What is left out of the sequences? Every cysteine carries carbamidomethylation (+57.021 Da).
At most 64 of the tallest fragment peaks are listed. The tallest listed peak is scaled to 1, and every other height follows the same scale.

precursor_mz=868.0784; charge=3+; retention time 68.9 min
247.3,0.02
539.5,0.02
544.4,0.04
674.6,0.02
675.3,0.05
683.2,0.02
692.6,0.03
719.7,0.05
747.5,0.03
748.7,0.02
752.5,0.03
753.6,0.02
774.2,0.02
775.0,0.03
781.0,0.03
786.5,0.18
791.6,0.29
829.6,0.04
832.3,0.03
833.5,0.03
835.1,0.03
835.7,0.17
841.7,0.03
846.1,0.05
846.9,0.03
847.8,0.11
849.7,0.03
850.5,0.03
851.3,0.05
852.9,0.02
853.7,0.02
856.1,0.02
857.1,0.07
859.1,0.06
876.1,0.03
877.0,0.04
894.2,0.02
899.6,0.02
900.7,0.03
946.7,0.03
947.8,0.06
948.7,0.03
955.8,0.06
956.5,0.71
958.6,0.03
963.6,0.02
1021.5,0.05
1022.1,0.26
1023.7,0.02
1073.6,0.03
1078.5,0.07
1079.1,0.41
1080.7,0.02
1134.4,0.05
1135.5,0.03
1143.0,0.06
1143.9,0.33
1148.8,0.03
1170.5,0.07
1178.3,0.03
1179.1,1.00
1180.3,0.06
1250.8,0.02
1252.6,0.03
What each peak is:
m/z 946.7: y9+
m/z 747.5: y14++
m/z 847.8: y16++
m/z 876.1: y17++
m/z 1021.5: y19++
m/z 1143.0: y21++
m/z 247.3: b2+
Peptide: VFAENMCGLSEDATMTKESAVIAK
Confidence: 99%
Other candidates: -
Mods: only the fixed ones
Chemical formula: C109H180N28O39S3
Monoisotopic mass: 2601.2125 Da
Precursor mass error: +0.3 ppm
From protein: Myosin-binding protein C, slow-type (Mybpc1, A0A571BEN1)
Species: Mus musculus
Precursor neutral mass: 2601.213 Da

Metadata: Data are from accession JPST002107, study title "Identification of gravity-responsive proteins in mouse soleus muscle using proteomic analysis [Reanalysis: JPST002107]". The sample was prepared from Mus musculus. Sample details: strain: C57BL/6J; material: soleus muscle; treatment: hypergravity. The proteins had been digested by trypsin. Data acquired on LTQ Orbitrap Elite. MS2 resolution: low (0.5 m/z tolerance).